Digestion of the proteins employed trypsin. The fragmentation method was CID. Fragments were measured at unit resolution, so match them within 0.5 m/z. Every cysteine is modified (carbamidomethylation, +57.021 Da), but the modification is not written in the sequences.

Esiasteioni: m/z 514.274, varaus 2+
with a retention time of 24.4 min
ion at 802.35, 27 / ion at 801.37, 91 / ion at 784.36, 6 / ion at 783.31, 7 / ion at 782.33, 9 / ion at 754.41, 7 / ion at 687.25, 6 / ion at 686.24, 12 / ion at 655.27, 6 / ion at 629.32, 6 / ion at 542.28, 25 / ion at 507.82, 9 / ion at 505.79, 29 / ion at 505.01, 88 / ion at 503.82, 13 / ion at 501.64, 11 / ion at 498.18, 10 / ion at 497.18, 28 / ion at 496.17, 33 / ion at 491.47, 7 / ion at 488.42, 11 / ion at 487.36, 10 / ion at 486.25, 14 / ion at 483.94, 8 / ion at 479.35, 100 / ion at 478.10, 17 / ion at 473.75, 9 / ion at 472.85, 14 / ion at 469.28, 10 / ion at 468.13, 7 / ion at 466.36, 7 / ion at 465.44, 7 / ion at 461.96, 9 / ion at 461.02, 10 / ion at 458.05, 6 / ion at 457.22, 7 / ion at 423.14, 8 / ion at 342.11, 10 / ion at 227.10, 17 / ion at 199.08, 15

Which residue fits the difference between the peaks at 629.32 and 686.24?
Measured gap 56.92 versus residue mass 57.02: a match to glycine (G).

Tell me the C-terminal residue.
Lysine (K).

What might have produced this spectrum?
1. LLDGSPSNPK (0.99)

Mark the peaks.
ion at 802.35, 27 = y8 13C / ion at 801.37, 91 = y8 / ion at 784.36, 6 = ? / ion at 783.31, 7 = ? / ion at 782.33, 9 = ? / ion at 754.41, 7 = ? / ion at 687.25, 6 = y7 13C / ion at 686.24, 12 = y7 / ion at 655.27, 6 = ? / ion at 629.32, 6 = y6 / ion at 542.28, 25 = y5 / ion at 507.82, 9 = ? / ion at 505.79, 29 = ? / ion at 505.01, 88 = precursor-H2O²⁺ / ion at 503.82, 13 = ? / ion at 501.64, 11 = ? / ion at 498.18, 10 = ? / ion at 497.18, 28 = ? / ion at 496.17, 33 = ? / ion at 491.47, 7 = ? / ion at 488.42, 11 = ? / ion at 487.36, 10 = ? / ion at 486.25, 14 = b5 / ion at 483.94, 8 = ? / ion at 479.35, 100 = ? / ion at 478.10, 17 = ? / ion at 473.75, 9 = ? / ion at 472.85, 14 = ? / ion at 469.28, 10 = ? / ion at 468.13, 7 = b5-H2O / ion at 466.36, 7 = ? / ion at 465.44, 7 = ? / ion at 461.96, 9 = ? / ion at 461.02, 10 = ? / ion at 458.05, 6 = ? / ion at 457.22, 7 = ? / ion at 423.14, 8 = ? / ion at 342.11, 10 = b3 / ion at 227.10, 17 = b2 / ion at 199.08, 15 = a2

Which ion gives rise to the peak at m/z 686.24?
What appears at m/z 686.24 is y7, namely the last 7 residues (GSPSNPK), charge 1+.

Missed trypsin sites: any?
No, none.

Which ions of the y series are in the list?
y5, y6, y7 and y8.

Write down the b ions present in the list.
b2, b3 and b5.